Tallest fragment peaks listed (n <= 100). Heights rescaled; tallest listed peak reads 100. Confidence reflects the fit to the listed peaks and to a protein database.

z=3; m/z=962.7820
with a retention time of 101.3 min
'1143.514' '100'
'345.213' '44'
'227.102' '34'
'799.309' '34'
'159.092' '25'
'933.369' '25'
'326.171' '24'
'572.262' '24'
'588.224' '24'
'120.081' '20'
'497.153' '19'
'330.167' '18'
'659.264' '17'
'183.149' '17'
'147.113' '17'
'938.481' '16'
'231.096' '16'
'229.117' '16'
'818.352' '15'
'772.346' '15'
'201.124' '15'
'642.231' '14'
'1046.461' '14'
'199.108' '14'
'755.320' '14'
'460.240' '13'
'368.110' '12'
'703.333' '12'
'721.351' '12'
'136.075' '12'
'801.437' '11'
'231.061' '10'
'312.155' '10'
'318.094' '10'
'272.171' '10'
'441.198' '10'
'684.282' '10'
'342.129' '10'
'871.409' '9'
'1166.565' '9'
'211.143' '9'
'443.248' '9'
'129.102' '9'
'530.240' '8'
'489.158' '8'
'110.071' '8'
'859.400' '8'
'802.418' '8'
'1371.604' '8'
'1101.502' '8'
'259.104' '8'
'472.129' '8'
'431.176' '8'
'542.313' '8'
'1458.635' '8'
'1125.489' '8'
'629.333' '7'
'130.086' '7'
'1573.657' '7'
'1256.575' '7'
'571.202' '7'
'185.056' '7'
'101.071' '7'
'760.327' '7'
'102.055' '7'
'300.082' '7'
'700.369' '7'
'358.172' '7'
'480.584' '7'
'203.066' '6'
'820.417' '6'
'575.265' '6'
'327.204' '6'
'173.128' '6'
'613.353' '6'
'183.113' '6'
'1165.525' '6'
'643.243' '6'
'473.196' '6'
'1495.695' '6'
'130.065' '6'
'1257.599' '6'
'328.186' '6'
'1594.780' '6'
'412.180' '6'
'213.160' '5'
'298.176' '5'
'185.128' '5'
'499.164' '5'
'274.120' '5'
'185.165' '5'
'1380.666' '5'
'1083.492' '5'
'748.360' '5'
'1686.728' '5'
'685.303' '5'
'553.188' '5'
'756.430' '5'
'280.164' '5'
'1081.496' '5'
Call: DDSGNVAIVTEVLDSDLPLDDQDDPTK
Estimated confidence: 99%
Modifications: none | Molecular formula: C120H192N30O52 | Calculated monoisotopic mass: 2885.3302 Da | Error: -2.1 ppm | From protein: Zinc finger protein pita (pita, Q95RQ8) | Location: 250-276 | Protein's organism: Drosophila melanogaster | Precursor neutral mass: 2885.324 Da
What each peak is:
101.07  imm. Q
102.06  imm. E
129.10  y1-H2O
130.09  y1-NH3
147.11  y1
173.13  int(VT-CO)
183.11  int(VT-H2O)
183.15  int(LP-CO)
185.13  int(AI)
185.17  int(IV-CO)
199.11  int(PT)
201.12  int(VT)
203.07  a2
211.14  int(LP)
213.16  int(IV)
229.12  int(EV)
231.06  b2
231.10  int(TE)
259.10  int(SGN)
300.08  b3-H2O
312.16  int(VTE-H2O)
318.09  b3
326.17  int(DLP)
327.20  y3-H2O
328.19  y3-NH3
330.17  int(VTE)
345.21  y3
358.17  int(SGNV)
431.18  int(LDSD)
441.20  int(PLDD)
443.25  int(IVTE)
460.24  y4
472.13  b5-NH3
489.16  b5
571.20  b6-NH3
572.26  y10++
575.27  y5
588.22  b6
642.23  b7-NH3
659.26  b7
684.28  int(PLDDQD)
703.33  y6
755.32  b8-NH3
772.35  b8
818.35  y7
871.41  b9
933.37  y8
1046.46  y9
1083.49  b11-H2O
1101.50  b11
1125.49  y10-H2O
1143.51  y10

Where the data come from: Species sampled: Drosophila melanogaster. Proteolytic enzyme: trypsin. MS2 spectra: HCD, acquired on Q Exactive.